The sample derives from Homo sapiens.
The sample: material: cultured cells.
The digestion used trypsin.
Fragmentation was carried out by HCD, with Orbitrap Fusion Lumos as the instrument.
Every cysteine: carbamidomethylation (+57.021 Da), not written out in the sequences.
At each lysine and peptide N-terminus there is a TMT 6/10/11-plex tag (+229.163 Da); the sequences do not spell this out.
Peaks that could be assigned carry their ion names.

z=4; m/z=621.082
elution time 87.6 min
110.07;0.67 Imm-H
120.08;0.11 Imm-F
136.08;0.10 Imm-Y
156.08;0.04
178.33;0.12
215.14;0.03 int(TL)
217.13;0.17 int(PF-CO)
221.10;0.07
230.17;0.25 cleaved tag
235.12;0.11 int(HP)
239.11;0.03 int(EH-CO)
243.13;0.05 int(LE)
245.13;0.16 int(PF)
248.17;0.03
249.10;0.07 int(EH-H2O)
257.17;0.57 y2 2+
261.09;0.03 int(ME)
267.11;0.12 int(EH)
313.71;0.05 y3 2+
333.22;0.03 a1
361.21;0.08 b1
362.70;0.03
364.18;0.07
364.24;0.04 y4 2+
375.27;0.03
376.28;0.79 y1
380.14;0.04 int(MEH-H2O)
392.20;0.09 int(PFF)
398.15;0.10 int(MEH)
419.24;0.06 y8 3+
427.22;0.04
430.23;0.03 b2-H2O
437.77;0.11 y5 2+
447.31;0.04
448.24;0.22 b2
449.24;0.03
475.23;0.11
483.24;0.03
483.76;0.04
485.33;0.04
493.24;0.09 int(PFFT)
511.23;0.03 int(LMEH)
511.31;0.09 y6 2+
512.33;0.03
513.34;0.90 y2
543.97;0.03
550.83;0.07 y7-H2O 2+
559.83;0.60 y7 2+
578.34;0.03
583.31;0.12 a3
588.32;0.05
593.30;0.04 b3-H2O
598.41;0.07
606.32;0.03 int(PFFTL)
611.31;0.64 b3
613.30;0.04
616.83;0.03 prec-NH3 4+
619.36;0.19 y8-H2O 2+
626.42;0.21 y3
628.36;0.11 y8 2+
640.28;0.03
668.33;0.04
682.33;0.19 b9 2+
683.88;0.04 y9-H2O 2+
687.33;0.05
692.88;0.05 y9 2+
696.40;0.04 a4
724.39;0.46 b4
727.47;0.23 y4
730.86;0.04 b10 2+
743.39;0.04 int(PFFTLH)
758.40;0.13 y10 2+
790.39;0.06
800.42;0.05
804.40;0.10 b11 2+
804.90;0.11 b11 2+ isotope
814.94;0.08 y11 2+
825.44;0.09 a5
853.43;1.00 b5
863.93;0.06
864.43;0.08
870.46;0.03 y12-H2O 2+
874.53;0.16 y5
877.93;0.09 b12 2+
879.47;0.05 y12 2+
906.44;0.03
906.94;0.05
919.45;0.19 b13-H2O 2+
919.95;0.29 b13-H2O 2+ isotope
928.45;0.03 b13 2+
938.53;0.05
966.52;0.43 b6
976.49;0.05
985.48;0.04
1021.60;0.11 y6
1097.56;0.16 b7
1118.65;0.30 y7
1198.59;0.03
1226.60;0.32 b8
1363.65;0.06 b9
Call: MSYLELMEHPFFTLHK - near certain
PTMs: only the fixed ones; Explained intensity: 89%; Bond coverage: 15 of 15; Protein match: Dual specificity mitogen-activated protein kinase kinase 3 (MAP2K3, P46734); Location: 314-329; Organism: Homo sapiens